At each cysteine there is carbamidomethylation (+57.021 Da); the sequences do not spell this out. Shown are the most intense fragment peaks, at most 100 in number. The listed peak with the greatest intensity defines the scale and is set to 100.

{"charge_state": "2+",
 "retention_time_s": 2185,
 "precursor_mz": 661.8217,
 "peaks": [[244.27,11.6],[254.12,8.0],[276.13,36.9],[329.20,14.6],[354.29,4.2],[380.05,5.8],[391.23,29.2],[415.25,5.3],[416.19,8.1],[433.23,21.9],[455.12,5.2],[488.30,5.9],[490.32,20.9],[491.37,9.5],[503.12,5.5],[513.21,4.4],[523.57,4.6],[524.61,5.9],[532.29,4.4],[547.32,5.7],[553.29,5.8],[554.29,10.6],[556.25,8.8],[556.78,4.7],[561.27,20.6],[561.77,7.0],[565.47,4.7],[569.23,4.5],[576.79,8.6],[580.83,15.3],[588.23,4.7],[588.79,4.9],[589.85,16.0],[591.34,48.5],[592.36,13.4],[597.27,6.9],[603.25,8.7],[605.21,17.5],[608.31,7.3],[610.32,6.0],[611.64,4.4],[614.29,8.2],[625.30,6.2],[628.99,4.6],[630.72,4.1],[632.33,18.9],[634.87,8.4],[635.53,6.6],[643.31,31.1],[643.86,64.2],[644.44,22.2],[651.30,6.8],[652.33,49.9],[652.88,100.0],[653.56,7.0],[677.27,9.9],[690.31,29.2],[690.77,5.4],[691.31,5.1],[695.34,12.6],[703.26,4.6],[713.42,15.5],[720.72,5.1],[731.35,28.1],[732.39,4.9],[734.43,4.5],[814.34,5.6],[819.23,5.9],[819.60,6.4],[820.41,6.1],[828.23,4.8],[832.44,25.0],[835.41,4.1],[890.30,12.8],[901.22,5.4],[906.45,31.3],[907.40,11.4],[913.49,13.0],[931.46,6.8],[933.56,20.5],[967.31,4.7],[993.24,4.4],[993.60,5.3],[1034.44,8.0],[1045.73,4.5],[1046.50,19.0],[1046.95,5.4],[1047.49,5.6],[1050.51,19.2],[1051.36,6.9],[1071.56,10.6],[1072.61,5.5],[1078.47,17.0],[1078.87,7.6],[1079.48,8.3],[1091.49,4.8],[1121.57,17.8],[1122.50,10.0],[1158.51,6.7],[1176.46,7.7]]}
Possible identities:
  GSSGTTTQDDLIK	firm
Intensity explained: 23% | Bond coverage: 9 of 12 | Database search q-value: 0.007 | Source protein: Protein S-acyltransferase (AB1Y20_012686, A0AB34IKK0) | Position in protein: 69-81 | Residues whose order the peaks leave open: G1-S2, D10-I12
Peak identities: 488.30 = y4, 589.85 = y11²⁺, 603.25 = y5, 652.88 = prec-H2O²⁺, 703.26 = b8-NH3, 713.42 = y6-H2O, 731.35 = y6, 732.39 = y6 isotope, 814.34 = y7-H2O, 832.44 = y7, 835.41 = b9, 933.56 = y8, 1034.44 = y9, 1046.50 = b11-NH3, 1091.49 = y10, 1158.51 = b12-H2O, 1176.46 = b12

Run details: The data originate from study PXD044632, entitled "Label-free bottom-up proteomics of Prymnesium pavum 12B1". The sample comes from Prymnesium parvum. Sample details: strain: 12B1; material: lyophilized cell pellet; extract: tryptic peptides (urea/SDS lysate). Cleaved with trypsin. The measurements used Orbitrap Fusion as the mass spectrometer and CID for fragmentation. Fragments were measured at unit resolution, so match them within 0.5 m/z.